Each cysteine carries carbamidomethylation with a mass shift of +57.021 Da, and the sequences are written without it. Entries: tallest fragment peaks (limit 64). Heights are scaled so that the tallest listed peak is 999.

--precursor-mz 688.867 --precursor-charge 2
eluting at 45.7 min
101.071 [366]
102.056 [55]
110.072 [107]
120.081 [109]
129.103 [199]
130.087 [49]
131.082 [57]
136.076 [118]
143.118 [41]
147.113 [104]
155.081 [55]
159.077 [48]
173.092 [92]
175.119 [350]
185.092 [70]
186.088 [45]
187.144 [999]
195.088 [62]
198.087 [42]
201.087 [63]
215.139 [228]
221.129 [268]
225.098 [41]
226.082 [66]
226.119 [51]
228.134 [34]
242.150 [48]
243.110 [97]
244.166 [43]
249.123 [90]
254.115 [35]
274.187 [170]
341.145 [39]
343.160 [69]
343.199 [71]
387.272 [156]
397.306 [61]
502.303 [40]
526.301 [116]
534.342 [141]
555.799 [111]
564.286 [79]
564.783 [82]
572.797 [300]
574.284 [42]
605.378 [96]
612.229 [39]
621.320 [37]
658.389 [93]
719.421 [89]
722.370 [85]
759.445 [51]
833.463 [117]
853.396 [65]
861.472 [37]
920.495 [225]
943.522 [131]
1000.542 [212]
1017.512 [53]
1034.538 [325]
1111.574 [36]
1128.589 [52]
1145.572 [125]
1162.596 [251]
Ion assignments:
y1: 175.119
y2: 274.187
y3: 387.272
y4: 534.342
y5: 605.378
y6: 719.421
y7: 833.463
y8: 920.495
y9: 1034.538
y10: 1162.596
b2: 215.139
b3: 343.199
y9-NH3: 1017.512
y10-NH3: 1145.572
y10-H2O 2+: 572.797
a2: 187.144
NA internal: 186.088
IQ internal: 242.150
QN internal: 243.110
imm Q: 101.071
imm F: 120.081
Best candidate: TIQNSNNAFIVR 99%
Mods: none
Theoretical neutral mass: 1375.7208 Da
Share of listed intensity explained: 57%
Species: Ectocarpus siliculosus
Precursor neutral mass: 1375.719 Da
Order not shown by the fragments: T1-I2

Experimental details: Species: Ectocarpus siliculosus. Sample conditions: strain: Ec32; material: histones from isolated nuclei; extract: acid-extracted histones, SDS-PAGE gel band, protease digest. The digest was prepared with trypsin. The instrument in this experiment was Q Exactive HF-X; ions were fragmented by HCD.